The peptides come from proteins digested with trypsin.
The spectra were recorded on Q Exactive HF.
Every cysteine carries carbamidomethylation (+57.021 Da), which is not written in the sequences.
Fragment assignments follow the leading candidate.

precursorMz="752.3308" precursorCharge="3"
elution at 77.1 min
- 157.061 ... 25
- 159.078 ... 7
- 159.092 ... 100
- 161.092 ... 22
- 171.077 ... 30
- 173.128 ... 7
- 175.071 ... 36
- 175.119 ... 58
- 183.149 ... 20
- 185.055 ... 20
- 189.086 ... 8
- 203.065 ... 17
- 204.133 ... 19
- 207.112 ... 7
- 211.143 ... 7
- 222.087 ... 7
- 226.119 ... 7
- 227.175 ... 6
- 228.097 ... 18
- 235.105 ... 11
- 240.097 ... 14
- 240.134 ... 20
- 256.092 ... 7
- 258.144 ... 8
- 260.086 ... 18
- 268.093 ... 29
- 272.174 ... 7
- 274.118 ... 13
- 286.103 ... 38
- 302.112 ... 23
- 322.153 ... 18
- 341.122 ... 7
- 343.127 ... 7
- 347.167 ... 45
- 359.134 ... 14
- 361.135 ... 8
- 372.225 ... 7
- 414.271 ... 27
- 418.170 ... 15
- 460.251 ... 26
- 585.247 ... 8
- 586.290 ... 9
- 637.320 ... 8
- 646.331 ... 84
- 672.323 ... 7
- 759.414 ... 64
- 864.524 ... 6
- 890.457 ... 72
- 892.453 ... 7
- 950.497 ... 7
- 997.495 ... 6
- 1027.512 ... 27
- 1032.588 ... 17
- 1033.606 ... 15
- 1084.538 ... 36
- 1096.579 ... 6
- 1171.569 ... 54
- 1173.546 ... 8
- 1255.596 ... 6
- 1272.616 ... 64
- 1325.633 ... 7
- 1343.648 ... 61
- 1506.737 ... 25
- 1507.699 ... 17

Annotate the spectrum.
159.092: imm(W)
161.092: int ST-CO
171.077: int ST-H2O
175.071: a2
175.119: y1
185.055: b2-H2O
189.086: int ST
203.065: b2
260.086: int SGD
274.118: int DW-CO
286.103: b3-H2O
302.112: int DW
347.167: y3
359.134: int GDW
361.135: int TSGD
460.251: y4
586.290: y10++
646.331: y5
672.323: y12++
759.414: y6
890.457: y7
1027.512: y8
1084.538: y9
1171.569: y10
1255.596: y11-NH3
1272.616: y11
1325.633: y12-H2O
1343.648: y12
1506.737: y13

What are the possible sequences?
  DSTSGDWYATSGHMIWIGDR - high

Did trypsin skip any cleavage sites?
No.

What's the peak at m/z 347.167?
What appears at m/z 347.167 is y3, namely the last 3 residues (GDR), charge 1+.

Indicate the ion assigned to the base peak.
The peak at m/z 159.092 is the ion imm(W), which here means the immonium ion of tryptophan.

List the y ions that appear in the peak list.
y1, y3, y4, y5, y6, y7, y8, y9, y10, y11, y12 and y13.